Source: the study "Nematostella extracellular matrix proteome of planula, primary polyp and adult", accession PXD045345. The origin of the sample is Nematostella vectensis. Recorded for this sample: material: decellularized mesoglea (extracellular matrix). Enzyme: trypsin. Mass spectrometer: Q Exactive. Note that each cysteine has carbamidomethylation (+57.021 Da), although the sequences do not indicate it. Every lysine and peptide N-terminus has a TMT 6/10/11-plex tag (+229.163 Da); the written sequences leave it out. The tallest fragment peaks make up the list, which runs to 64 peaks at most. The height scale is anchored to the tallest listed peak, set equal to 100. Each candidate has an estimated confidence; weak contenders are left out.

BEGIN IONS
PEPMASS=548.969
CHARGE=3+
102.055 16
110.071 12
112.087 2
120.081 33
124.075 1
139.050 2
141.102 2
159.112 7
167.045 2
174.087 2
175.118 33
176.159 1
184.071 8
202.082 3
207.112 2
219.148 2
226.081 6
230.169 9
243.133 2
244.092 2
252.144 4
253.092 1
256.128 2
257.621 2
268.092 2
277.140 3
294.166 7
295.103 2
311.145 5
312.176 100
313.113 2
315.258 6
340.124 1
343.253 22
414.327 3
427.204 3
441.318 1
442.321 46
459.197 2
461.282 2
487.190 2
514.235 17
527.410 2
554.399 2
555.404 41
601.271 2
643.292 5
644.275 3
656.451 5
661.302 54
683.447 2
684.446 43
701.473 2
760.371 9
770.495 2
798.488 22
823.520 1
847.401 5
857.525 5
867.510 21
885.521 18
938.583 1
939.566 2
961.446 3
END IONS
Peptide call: IVLENSVFSDHR
Probability correct: 99%
Calculated mass: 1643.8834 Da
Protein match: Clathrin heavy chain (NEMVEDRAFT_v1g163153, A7RVC0)
Protein's organism: Nematostella vectensis
Measured neutral mass: 1643.885 Da
Fragment assignments: 102.06: E immonium; 110.07: H immonium; 112.09: R-NH3 immonium; 120.08: F immonium; 174.09: NS-CO internal; 175.12: y1; 184.07: NS-H2O internal; 202.08: NS internal; 226.08: EN-H2O internal; 230.17: tag ion; 243.13: LE internal; 244.09: EN internal; 253.09: DH internal; 257.62: y4(2+); 294.17: y2-H2O; 312.18: y2; 315.26: a1; 340.12: SDH internal; 343.25: b1; 414.33: a2; 427.20: y3; 442.32: b2; 487.19: FSDH internal; 514.24: y4; 527.41: a3; 555.40: b3; 643.29: y5-H2O; 644.28: y5-NH3; 656.45: a4; 661.30: y5; 684.45: b4; 760.37: y6; 770.50: a5; 798.49: b5; 847.40: y7; 857.53: a6; 867.51: b6-H2O; 885.52: b6; 961.45: y8